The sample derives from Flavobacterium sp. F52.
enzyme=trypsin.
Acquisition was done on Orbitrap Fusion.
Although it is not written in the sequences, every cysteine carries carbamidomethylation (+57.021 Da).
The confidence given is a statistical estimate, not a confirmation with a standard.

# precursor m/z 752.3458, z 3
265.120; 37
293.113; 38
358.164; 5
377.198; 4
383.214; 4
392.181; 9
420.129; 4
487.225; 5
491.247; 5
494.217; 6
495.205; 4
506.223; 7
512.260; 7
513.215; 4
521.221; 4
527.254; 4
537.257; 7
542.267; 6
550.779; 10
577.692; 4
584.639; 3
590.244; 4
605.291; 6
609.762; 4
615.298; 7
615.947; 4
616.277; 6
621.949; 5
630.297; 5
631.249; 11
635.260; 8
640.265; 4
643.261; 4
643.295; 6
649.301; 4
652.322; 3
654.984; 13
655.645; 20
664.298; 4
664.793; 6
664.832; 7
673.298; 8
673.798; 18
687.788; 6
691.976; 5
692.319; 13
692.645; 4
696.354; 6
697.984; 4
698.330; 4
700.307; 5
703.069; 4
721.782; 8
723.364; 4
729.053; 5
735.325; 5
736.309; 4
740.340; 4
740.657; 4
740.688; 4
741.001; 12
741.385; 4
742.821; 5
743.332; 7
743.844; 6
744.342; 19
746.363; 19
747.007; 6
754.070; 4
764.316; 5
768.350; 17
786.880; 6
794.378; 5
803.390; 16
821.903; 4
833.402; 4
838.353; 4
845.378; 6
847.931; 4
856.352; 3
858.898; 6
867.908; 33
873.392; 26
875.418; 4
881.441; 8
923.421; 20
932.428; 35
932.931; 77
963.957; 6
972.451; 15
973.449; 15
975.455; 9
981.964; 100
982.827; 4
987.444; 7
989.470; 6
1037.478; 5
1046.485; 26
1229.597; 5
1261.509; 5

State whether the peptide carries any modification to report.
No modifications to list.

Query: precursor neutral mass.
Take the m/z, subtract 1.00728, multiply what remains by 3, and you get 2254.016 Da.

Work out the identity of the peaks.
y3 +HAR at 383.214 | y4 +E at 512.260 | y5 +M at 643.295 | y6 +T at 744.342 | y7 +E at 873.392 | y8 +V at 972.451 | y9(2+) +K at 550.779 | y10 +E at 1229.597 | y10(2+) at 615.298 | y11(2+) +V at 664.832 | y12(2+) +Y at 746.363 | y13(2+) +N at 803.390 | y14(2+) +E at 867.908 | y15(2+) +E at 932.428 | y16(2+) +V at 981.964 | y17(2+) +E at 1046.485 | b2 +YE at 293.113 | b3 +V at 392.181 | b4 +E at 521.221 | b6 +EN at 764.316 | y7-NH3 at 856.352 | y9-NH3(2+) at 542.267 | y13-H2O(2+) at 794.378 | y14-H2O(2+) at 858.898 | y15-H2O(2+) at 923.421 | y16-NH3(2+) at 973.449 | y17-H2O(2+) at 1037.478 | a2 at 265.120 | a6 at 736.309 | internal ENYV at 506.223 | y15(2+)+i at 932.931

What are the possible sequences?
YEVEENYVEKVETMEHAR (confidence 0.99)

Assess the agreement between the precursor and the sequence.
Calculated m/z 752.3477 implies an error of -2.5 ppm.

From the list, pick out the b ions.
b2, b3, b4 and b6.

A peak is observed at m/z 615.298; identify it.
The ion at m/z 615.298 is y10(2+), corresponding to the last 10 residues (EKVETMEHAR), charge 2+.

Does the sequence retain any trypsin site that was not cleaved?
Missed cleavages: 1; C-terminal to K10.